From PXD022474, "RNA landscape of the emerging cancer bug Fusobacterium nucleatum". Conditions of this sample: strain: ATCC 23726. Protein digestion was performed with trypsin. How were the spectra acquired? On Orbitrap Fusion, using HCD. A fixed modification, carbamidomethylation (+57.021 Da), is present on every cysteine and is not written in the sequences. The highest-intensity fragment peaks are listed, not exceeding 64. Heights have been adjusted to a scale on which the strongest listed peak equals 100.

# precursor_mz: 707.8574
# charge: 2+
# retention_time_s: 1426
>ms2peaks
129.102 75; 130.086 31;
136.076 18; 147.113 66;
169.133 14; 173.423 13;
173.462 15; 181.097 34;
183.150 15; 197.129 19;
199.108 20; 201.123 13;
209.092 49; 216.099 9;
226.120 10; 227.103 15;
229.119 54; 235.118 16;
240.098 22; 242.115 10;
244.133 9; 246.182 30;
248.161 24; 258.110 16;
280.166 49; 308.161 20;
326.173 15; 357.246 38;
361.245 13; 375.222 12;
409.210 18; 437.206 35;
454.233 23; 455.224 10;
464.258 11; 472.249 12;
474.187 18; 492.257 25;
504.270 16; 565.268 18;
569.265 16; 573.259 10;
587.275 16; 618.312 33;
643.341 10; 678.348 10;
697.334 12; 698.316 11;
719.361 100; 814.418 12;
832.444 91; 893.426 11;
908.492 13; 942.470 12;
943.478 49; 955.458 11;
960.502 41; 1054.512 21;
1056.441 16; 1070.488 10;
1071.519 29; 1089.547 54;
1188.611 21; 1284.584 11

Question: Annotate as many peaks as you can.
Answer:
m/z 147.113: y1+ +K
m/z 246.182: y2+ +V
m/z 375.222: y3+ +E
m/z 504.270: y4+ +E
m/z 618.312: y5+ +N
m/z 719.361: y6+ +T
m/z 832.444: y7+ +L
m/z 960.502: y8+ +Q
m/z 1089.547: y9+ +E
m/z 1188.611: y10+ +V
m/z 643.341: y11++ +P
m/z 227.103: b2+ +EP
m/z 326.173: b3+ +V
m/z 129.102: y1-H2O+
m/z 130.086: y1-NH3+
m/z 943.478: y8-NH3+
m/z 209.092: b2-H2O+
m/z 308.161: b3-H2O+
m/z 437.206: b4-H2O+
m/z 565.268: b5-H2O+
m/z 678.348: b6-H2O+
m/z 199.108: a2+
m/z 169.133: int(PV-CO)
m/z 197.129: int(PV)
m/z 201.123: int(VE-CO)
m/z 216.099: int(TN)
m/z 229.119: int(VE)
m/z 240.098: int(EQ-H2O)
m/z 258.110: int(EQ)
m/z 454.233: int(PVEQ)
m/z 474.187: int(TNEE)

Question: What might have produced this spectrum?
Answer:
1. EPVEQLTNEEVK	99%

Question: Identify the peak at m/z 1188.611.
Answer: That peak, m/z 1188.611, is y10+: the last 10 residues (VEQLTNEEVK), charge 1+.

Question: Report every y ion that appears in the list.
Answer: y1, y2, y3, y4, y5, y6, y7, y8, y9, y10 and y11.